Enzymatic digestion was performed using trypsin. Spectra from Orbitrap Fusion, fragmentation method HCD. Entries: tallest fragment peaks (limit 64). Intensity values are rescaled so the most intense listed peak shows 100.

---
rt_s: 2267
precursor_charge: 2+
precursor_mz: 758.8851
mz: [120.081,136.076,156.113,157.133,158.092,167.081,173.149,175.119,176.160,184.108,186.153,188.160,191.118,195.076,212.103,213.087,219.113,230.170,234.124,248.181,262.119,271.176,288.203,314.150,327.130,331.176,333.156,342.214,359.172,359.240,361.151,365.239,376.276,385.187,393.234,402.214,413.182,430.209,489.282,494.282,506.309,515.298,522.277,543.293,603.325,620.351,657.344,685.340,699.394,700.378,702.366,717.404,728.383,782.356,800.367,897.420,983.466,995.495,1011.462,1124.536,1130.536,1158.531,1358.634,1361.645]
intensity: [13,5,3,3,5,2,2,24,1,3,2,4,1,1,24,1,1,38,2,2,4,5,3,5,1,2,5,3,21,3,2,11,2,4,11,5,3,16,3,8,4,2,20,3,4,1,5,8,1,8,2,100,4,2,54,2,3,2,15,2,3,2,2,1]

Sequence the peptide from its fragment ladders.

Taking the precursor at m/z 758.8851 with its charge of 2+, we get a neutral mass of 1515.756 Da.

The y ions, taken from the C-terminus, build up from water plus a proton (19.018):
y1 175.119: +156.101 = R
y2 288.203: +113.084 = L/I
y3 359.240: +71.037 = A
y4 506.309: +147.069 = F
y5 620.351: +114.042 = N
y6 717.404: +97.053 = P
y8 995.495: +278.091 = a gap that could be D + Y, or F + M, or M + M(+15.99)
y9 1124.536: +129.041 = E
Delta (MH+ - last y): 392.23 = Y with the terminal +229.16

Reading the b ions from the N-terminus, with a proton (1.007) as the start:
b1 393.234: +392.227 = Y with the terminal +229.16
b2 522.277: +129.043 = E
b3 685.340: +163.063 = Y
b4 800.367: +115.027 = D
b5 897.420: +97.053 = P
b6 1011.462: +114.042 = N
b7 1158.531: +147.069 = F
From the end of the b ladder to the whole peptide (MH+, less water): 340.22 = a gap that this step does not resolve

The match is (+229.16)-YEYDPNFAIR (calculated mass 1515.756 Da). These steps cannot tell L from I.

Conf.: 99%
What each peak is: 175.119 -> y_1 +R | 288.203 -> y_2 +I | 359.240 -> y_3 +A | 506.309 -> y_4 +F | 620.351 -> y_5 +N | 717.404 -> y_6 +P | 995.495 -> y_8 +YD | 1124.536 -> y_9 +E | 393.234 -> b_1 +(+229.16)-Y | 522.277 -> b_2 +E | 685.340 -> b_3 +Y | 800.367 -> b_4 +D | 897.420 -> b_5 +P | 1011.462 -> b_6 +N | 1158.531 -> b_7 +F | 158.092 -> y_1-NH3 | 271.176 -> y_2-NH3 | 342.214 -> y_3-NH3 | 489.282 -> y_4-NH3 | 603.325 -> y_5-NH3 | 700.378 -> y_6-NH3 | 782.356 -> b_4-H2O | 365.239 -> a_1 | 494.282 -> a_2 | 657.344 -> a_3 | 983.466 -> a_6 | 1130.536 -> a_7 | 184.108 -> internal PN-CO | 191.118 -> internal FA-CO | 212.103 -> internal PN | 213.087 -> internal DP | 219.113 -> internal FA | 234.124 -> internal NF-CO | 262.119 -> internal NF | 327.130 -> internal DPN | 333.156 -> internal NFA | 359.172 -> internal PNF | 430.209 -> internal PNFA | 543.293 -> internal PNFAI | 120.081 -> imm F | 136.076 -> imm Y | 230.170 -> whole tag